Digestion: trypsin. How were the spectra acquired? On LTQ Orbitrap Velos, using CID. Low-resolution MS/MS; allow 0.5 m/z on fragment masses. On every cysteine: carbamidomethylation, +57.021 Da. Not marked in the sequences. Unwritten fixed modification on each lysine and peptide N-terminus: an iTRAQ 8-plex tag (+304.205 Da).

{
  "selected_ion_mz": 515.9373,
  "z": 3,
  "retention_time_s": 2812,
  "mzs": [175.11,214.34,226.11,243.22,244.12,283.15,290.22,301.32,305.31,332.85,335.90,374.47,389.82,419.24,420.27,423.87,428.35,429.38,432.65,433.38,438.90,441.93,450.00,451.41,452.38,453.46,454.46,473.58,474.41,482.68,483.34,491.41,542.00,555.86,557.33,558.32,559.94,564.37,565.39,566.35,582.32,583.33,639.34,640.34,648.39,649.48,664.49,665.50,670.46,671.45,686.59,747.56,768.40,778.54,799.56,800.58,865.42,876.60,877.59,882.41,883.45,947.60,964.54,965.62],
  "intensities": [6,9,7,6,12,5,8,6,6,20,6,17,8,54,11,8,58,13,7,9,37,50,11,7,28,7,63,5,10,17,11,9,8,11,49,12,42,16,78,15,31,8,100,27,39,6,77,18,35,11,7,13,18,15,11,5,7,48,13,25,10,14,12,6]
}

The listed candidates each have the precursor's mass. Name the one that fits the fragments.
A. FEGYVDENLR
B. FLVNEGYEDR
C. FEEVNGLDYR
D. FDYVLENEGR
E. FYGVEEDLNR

Choice B, FLVNEGYEDR. Match counts for b and y ions: 5 for A, 14 for B, 7 for C, 2 for D and 2 for E.

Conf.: 90%
Explained peaks:
mz,ion
175.11,y1
290.22,y2
419.24,y3
582.32,y4
639.34,y5
768.40,y6
882.41,y7
441.93,y7^2
491.41,y8^2
452.38,b1
565.39,b2
664.49,b3
778.54,b4
389.82,b4^2
454.46,b5^2
964.54,b6
686.59,b9^2
865.42,y7-NH3
947.60,b6-NH3
564.37,b7^2 or y4-H2O
420.27,y3 13C
453.46,b1 13C
566.35,b2 13C
583.33,y4 13C
640.34,y5 13C
665.50,b3 13C
883.45,y7 13C
965.62,b6 13C